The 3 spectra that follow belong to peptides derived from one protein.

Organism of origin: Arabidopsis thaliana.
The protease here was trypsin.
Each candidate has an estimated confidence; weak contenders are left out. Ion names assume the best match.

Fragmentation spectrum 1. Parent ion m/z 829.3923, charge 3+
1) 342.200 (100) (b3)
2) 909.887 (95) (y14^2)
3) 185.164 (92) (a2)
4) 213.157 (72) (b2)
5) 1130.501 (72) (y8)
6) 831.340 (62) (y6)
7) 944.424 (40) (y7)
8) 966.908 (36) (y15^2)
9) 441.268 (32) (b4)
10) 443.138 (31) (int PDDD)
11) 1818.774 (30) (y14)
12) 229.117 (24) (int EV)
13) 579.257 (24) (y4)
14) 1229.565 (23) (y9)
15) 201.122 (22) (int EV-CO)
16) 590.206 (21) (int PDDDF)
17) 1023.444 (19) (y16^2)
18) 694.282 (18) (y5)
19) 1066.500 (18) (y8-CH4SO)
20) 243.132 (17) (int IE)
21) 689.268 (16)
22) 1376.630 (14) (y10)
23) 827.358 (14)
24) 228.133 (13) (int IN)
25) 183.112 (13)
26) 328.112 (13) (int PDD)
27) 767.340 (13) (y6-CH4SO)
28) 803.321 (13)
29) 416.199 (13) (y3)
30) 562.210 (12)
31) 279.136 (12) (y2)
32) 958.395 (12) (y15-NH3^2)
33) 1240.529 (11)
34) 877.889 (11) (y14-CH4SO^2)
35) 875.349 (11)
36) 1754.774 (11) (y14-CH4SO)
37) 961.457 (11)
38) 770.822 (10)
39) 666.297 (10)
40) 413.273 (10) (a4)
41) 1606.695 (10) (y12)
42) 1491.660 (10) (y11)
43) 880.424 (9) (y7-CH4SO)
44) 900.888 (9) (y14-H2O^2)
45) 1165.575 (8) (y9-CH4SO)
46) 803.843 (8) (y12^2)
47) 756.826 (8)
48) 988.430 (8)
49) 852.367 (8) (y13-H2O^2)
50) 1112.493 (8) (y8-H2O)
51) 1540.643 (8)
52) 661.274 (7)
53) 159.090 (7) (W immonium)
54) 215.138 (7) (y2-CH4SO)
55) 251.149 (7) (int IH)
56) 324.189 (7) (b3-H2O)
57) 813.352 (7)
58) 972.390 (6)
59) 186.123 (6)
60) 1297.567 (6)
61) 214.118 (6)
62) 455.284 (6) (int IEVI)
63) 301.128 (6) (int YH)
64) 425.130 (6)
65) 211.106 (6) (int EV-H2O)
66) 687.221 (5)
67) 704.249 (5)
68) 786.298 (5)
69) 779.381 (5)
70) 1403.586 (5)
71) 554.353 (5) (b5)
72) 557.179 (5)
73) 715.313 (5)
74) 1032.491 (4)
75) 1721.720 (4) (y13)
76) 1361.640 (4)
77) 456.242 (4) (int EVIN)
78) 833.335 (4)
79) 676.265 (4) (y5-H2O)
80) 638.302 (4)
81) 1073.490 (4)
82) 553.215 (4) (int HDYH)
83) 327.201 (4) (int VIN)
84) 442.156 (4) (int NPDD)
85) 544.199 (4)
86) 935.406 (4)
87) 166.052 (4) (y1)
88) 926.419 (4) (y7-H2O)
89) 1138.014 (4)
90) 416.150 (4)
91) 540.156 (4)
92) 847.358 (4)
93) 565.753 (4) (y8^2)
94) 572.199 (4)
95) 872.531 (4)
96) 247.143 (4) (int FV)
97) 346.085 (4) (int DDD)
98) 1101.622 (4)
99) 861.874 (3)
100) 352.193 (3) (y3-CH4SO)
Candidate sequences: {"VIEVINPDDDFVWIHDYHLM[Oxidation]": "99%"}

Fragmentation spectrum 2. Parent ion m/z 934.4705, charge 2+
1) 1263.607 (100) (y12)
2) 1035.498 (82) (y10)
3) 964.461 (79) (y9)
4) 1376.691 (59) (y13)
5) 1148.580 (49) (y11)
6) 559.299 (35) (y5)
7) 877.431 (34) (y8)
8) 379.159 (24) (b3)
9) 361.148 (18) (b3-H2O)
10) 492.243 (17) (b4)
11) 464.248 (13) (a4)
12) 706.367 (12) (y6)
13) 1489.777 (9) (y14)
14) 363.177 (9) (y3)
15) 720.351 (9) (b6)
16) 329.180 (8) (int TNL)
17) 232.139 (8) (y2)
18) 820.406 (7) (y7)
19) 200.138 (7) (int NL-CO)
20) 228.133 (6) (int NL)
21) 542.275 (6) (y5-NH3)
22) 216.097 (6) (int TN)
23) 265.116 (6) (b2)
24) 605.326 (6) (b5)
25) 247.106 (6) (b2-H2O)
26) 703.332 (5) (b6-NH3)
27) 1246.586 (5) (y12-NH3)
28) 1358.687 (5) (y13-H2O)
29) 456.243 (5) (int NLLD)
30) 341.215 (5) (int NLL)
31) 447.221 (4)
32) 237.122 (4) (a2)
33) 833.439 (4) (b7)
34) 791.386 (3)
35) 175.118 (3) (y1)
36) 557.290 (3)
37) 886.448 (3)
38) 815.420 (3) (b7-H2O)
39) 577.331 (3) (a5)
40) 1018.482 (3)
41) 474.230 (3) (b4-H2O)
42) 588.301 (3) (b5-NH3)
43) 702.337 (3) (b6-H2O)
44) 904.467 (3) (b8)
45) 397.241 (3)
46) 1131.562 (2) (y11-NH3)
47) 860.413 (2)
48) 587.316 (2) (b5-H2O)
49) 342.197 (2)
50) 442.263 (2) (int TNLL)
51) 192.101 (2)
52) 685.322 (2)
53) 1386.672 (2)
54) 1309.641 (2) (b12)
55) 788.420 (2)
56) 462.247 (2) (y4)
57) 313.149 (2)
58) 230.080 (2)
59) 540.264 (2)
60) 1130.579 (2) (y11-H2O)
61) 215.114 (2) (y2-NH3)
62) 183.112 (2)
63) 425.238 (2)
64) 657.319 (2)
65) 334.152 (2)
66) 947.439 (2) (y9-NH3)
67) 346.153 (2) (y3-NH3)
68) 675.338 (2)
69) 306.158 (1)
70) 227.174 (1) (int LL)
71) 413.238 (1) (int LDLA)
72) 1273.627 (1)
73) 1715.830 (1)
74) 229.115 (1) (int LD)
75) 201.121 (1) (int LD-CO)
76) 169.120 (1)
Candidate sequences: {"YTNLLDLASGNFPVMGR": "99%"}

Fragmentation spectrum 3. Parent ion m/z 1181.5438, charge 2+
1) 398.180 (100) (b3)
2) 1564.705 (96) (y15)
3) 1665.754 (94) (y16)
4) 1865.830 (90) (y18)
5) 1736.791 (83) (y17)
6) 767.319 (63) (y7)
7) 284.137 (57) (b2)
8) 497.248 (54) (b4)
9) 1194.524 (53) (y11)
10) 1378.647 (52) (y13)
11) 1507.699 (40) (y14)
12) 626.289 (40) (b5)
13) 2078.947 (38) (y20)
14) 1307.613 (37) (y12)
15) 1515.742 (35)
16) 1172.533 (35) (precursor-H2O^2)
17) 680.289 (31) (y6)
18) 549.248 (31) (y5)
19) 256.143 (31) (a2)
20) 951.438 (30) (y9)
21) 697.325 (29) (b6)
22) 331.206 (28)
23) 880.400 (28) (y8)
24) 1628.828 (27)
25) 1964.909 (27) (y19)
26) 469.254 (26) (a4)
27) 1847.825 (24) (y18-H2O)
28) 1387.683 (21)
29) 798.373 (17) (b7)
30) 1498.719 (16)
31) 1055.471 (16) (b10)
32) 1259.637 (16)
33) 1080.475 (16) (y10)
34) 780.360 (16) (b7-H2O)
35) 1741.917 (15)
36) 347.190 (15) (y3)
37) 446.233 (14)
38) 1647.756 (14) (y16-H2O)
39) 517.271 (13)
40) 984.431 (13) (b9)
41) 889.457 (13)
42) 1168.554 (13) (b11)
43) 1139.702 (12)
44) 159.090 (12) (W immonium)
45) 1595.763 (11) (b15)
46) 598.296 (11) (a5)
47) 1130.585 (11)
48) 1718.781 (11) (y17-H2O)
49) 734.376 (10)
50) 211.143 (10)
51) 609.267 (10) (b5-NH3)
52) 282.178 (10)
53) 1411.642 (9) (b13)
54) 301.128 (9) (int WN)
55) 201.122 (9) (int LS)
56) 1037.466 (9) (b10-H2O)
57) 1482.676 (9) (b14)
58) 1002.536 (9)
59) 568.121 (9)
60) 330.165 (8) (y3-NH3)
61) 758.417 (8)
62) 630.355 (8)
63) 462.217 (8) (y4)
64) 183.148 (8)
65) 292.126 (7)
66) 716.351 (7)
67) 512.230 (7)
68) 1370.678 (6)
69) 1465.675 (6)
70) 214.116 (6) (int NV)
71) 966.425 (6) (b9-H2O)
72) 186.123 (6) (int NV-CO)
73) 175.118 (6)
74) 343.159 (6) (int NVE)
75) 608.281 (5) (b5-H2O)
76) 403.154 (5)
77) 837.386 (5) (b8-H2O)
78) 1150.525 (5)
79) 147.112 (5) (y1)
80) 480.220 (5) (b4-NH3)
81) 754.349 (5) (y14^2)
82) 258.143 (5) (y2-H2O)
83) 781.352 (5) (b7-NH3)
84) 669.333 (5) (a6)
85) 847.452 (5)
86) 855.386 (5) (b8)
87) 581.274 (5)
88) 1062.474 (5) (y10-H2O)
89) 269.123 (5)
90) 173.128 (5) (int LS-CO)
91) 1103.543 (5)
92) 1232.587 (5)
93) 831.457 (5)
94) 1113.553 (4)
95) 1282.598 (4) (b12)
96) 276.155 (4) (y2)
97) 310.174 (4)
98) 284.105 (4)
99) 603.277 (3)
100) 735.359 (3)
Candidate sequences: {"PWNVEATGEALNEALSMSDAEK": "99%"}

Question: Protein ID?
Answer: Probable alpha,alpha-trehalose-phosphate synthase [UDP-forming] 7 (TPS7, Q9LMI0).

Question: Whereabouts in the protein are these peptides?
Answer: YTNLLDLASGNFPVMGR (6-22), VIEVINPDDDFVWIHDYHLM (189-208), PWNVEATGEALNEALSMSDAEK (490-511).

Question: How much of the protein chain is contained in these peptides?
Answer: They account for 59 of the protein's 851 residues (7%).